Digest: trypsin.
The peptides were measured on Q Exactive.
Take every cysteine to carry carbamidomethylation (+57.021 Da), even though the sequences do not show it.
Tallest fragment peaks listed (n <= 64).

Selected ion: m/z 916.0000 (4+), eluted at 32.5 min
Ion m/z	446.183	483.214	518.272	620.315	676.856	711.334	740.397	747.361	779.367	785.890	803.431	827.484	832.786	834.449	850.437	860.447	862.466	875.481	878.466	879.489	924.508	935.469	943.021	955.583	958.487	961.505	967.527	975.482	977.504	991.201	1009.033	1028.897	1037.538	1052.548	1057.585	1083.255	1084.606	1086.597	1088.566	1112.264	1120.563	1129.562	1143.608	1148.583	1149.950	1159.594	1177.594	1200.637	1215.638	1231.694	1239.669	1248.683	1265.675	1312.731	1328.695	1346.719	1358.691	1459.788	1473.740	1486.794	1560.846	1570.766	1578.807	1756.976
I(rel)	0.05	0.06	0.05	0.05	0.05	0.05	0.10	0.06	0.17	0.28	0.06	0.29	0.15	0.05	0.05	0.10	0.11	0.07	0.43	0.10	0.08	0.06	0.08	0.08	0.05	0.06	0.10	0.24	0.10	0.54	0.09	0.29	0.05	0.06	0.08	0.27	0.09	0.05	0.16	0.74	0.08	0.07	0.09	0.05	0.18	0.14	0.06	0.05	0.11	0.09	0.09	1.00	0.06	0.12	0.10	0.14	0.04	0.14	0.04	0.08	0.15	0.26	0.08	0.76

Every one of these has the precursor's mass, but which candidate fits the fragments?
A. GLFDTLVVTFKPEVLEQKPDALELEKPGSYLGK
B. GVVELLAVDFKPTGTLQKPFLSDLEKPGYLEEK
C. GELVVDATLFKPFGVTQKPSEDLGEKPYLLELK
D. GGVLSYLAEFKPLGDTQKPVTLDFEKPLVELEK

D, which is GGVLSYLAEFKPLGDTQKPVTLDFEKPLVELEK.

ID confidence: 99%
Fragment assignments:
y7 827.484
y22³⁺ 832.786
y23³⁺ 875.481
y24³⁺ 924.508
y16²⁺ 943.021
y8 955.583
y25³⁺ 967.527
y26³⁺ 991.201
y27³⁺ 1028.897
b10 1037.538
y18²⁺ 1057.585
y28³⁺ 1083.255
y9 1084.606
y29³⁺ 1112.264
y20²⁺ 1143.608
b11-NH3 1148.583
y30³⁺ 1149.950
b23²⁺ 1215.638
y10 1231.694
y22-H2O²⁺ 1239.669
y22²⁺ 1248.683
y23²⁺ 1312.731
y11-H2O 1328.695
y11 1346.719
y12 1459.788
y13 1560.846
y15 1756.976